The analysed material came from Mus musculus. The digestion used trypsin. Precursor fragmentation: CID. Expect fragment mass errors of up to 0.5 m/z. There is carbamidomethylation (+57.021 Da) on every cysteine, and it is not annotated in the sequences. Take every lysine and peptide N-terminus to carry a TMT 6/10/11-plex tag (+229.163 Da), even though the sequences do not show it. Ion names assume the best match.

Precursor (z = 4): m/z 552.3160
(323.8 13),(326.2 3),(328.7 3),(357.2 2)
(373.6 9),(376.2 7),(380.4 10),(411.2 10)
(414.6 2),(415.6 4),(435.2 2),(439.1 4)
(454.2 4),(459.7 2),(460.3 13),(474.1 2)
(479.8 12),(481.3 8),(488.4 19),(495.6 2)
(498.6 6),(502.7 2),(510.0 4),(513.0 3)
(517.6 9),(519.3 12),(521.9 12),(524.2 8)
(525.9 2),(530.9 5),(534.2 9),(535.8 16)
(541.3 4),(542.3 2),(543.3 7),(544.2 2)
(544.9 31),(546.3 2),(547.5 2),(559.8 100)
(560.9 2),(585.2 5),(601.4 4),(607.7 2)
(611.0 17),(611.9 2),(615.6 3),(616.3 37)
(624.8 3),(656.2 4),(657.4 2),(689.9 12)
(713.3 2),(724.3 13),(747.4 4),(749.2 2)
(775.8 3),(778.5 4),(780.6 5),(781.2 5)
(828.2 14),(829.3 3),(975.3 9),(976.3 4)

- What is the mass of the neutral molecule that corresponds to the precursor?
  (m/z − 1.00728) × 4 = 2205.235 Da.

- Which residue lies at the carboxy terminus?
  Lysine (K).

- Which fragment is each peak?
  323.8: y3 2+
373.6: y7 3+
376.2: y1
380.4: y4 2+
411.2: y8 3+
460.3: y9 3+
488.4: b7 2+
517.6: y11 3+
544.9: b8 2+
559.8: y7 2+
585.2: b3
616.3: y8 2+
624.8: b9 2+
656.2: b4
689.9: y9 2+
713.3: b5
724.3: b11 2+
747.4: y10 2+
775.8: y11 2+
828.2: b6
829.3: b6 isotope
975.3: b7
976.3: b7 isotope

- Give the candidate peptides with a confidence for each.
  1) LLEAGDFICQALNRK (prob. 99%)

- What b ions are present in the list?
  b3, b4, b5, b6, b7, b8, b9 and b11.

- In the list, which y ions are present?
  y1, y3, y4, y7, y8, y9, y10 and y11.

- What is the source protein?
  Hydroxymethylglutaryl-CoA lyase, mitochondrial (Hmgcl, P38060), residues 299 to 313.